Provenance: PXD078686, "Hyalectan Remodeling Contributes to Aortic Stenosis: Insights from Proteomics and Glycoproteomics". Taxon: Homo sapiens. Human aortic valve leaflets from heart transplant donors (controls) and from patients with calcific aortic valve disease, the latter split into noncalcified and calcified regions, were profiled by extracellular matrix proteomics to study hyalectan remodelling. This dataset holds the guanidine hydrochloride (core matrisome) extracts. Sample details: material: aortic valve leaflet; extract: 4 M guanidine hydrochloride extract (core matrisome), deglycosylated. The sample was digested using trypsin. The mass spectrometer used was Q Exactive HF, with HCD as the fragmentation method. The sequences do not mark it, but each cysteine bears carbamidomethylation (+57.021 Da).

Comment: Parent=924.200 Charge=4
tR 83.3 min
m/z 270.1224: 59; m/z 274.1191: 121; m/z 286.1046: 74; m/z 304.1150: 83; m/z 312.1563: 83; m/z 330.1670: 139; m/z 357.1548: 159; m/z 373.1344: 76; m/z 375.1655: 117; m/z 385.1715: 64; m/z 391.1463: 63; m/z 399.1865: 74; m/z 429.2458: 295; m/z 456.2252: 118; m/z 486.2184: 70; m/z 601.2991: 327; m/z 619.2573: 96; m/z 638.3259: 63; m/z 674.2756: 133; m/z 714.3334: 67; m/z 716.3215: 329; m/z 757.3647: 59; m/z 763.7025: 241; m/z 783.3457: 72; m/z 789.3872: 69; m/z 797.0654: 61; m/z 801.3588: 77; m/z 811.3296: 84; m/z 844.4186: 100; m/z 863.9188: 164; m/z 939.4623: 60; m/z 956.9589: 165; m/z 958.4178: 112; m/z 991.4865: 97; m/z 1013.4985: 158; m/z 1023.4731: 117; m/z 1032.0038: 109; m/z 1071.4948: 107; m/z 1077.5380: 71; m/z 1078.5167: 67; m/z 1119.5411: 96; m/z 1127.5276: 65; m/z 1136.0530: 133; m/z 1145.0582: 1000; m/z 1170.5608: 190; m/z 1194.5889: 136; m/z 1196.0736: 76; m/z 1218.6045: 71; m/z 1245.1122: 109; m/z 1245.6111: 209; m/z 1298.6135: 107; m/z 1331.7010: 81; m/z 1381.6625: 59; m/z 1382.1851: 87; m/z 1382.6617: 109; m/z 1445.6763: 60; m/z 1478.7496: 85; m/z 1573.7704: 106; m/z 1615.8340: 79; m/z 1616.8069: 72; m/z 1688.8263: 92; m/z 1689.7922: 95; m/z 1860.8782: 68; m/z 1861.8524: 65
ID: DITSDSLSLSWTVPEGQFDHFLVQFKN(deam)GDGQPK, firm, 99%
Calculated monoisotopic mass: 3692.7635 Da
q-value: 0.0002
Protein's organism: Homo sapiens
Observed mass: 3692.771 Da
Order not shown by the fragments: D1-T3, S4-S6, L7-L9, S10-W11, P14-E15, G16-Q17, F18-D19, G28-D29, G30-K33
Ion assignments: {"internal SW": 274.12, "internal TSD-H2O": 286.10, "internal TSD": 304.12, "b3-H2O+": 312.16, "b3+": 330.17, "internal SWT-H2O": 357.15, "internal SWT": 375.17, "internal TSDS": 391.15, "b4-H2O+": 399.19, "y4+": 429.25, "y6+": 601.30, "b6+": 619.26, "internal PEGQFD": 674.28, "b7-H2O+": 714.33, "y7+": 716.32, "y20+++": 763.70, "b8-H2O+": 801.36, "y8+": 844.42, "y16++": 939.46, "y9+": 991.49, "y18++": 1032.00, "y10+": 1119.54, "y20-H2O++": 1136.05, "y20++": 1145.06, "y21++": 1194.59, "y11+": 1218.60, "y22++": 1245.11, "y22++ isotope": 1245.61, "y12+": 1331.70, "y24++": 1381.66, "y13+": 1478.75, "y14+": 1615.83, "y16-NH3+": 1860.88}